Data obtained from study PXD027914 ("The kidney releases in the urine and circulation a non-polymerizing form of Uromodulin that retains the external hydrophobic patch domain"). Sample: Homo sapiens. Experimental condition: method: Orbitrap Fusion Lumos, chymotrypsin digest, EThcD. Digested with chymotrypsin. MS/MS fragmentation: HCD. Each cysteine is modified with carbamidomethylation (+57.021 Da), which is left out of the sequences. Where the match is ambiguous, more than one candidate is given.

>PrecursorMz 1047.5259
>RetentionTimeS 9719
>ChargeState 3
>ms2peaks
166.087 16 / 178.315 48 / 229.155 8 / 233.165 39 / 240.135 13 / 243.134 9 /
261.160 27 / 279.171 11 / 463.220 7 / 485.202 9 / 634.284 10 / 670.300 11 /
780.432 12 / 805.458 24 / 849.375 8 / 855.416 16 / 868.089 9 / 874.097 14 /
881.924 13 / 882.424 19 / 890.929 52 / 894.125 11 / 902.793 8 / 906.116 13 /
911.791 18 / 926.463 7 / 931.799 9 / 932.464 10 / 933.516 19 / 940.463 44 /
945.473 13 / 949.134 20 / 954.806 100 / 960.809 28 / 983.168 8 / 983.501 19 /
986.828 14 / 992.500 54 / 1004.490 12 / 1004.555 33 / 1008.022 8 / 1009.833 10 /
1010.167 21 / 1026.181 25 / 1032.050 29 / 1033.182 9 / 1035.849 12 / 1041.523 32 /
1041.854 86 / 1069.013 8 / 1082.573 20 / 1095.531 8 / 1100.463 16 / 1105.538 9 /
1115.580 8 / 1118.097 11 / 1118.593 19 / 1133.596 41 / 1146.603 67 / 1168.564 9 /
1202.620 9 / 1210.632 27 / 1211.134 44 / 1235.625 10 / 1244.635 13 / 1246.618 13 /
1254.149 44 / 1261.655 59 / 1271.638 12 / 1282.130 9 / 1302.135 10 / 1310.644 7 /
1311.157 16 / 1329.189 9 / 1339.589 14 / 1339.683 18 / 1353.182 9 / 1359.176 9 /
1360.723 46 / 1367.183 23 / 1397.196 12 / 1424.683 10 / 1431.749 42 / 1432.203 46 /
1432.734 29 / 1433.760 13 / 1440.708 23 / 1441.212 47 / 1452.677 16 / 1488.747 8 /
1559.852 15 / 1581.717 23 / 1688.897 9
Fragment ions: none
Match: no confident match
Observed mass: 3139.556 Da